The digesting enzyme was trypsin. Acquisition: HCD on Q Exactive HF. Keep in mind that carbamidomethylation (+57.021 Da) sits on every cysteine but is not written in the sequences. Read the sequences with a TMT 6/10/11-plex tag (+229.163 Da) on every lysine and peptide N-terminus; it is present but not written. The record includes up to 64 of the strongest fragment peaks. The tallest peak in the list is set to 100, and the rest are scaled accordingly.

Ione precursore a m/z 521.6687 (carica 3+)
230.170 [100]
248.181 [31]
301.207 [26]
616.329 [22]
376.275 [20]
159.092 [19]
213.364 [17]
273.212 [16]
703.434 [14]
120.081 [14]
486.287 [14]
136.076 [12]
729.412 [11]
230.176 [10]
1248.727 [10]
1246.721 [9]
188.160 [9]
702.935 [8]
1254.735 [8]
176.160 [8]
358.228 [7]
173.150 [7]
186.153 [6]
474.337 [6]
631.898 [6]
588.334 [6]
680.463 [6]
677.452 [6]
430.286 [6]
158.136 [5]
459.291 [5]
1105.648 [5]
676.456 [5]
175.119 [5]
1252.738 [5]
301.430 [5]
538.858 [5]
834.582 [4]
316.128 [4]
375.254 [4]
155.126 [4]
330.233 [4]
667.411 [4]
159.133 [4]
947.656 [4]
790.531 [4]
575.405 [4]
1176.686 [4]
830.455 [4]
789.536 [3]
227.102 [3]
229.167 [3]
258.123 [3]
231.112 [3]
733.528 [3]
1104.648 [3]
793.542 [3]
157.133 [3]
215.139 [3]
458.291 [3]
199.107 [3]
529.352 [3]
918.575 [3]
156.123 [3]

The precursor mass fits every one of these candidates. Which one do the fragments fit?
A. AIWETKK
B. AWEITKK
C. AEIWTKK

B, peptide AWEITKK. Ion types: b and y; matched: 7 for A, 11 for B and 7 for C.

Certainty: 0.99
Annotation: 159.092: immonium W | 230.170: cleaved tag | 273.212: a1 | 301.207: b1 | 376.275: y1 | 459.291: a2 | 474.337: y4++ | 538.858: y5++ | 588.334: a3 | 616.329: b3 | 631.898: y6++ | 729.412: b4 | 733.528: y2 | 830.455: b5 | 834.582: y3 | 947.656: y4